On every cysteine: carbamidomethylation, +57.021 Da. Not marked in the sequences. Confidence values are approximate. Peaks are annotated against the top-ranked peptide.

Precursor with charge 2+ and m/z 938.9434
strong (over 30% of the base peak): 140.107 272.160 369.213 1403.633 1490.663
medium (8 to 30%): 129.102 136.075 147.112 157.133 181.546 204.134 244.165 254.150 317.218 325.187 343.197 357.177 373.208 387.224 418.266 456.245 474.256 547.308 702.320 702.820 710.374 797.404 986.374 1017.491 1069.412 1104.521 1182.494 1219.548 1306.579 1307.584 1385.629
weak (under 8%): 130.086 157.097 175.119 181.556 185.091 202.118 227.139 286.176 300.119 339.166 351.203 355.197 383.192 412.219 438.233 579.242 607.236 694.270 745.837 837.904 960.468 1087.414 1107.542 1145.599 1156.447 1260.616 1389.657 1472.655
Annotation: 147.112 y1 +K | 204.134 y2 +G | 317.218 y3 +I | 418.266 y4 +T | 547.308 y5 +E | 710.374 y6 +Y | 797.404 y7 +S | 960.468 y8 +Y | 1017.491 y9 +G | 1104.521 y10 +S | 1219.548 y11 +D | 1306.579 y12 +S | 1403.633 y13 +P | 702.320 y13^2 | 1490.663 y14 +S | 745.837 y14^2 | 837.904 y15^2 +K(prop) | 387.224 b3 +TTK(prop) | 474.256 b4 +S | 129.102 y1-18 | 130.086 y1-17 | 1385.629 y13-18 | 1472.655 y14-18 | 185.091 b2-18 | 369.213 b3-18 | 456.245 b4-18 | 244.165 internal K(prop)S-28 | 254.150 internal K(prop)S-18 | 272.160 internal K(prop)S | 286.176 internal TK(prop) | 300.119 internal PSD | 355.197 internal TK(prop)S-18 | 373.208 internal TK(prop)S | 607.236 internal PSDSGY | 136.075 immonium Y | 702.820 y13^2 13C | 1307.584 y12 13C
Proposed sequence: TTK(prop)SPSDSGYSYETIGK
Match confidence: 90%
Modified residues: propionylation on K3; Chemical formula: C81H125N19O32; Calculated monoisotopic mass: 1875.8738 Da; Matched intensity: 66%; Cleavages seen: 15 of 16; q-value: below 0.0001; Protein: Microtubule-associated protein 1B (MAP1B, P46821); Location: 1912-1928; Species: Homo sapiens

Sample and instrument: Species in the dataset: Escherichia coli and Homo sapiens. Conditions of this sample: strain: A549; material: cells; treatment: no fixation; dose: 1 mM labeling reagent; time: 30 min labeling; medium: Ham's F-12K with 10% FBS. The proteins had been digested by trypsin. MS instrument: Orbitrap Eclipse | fragmentation: HCD.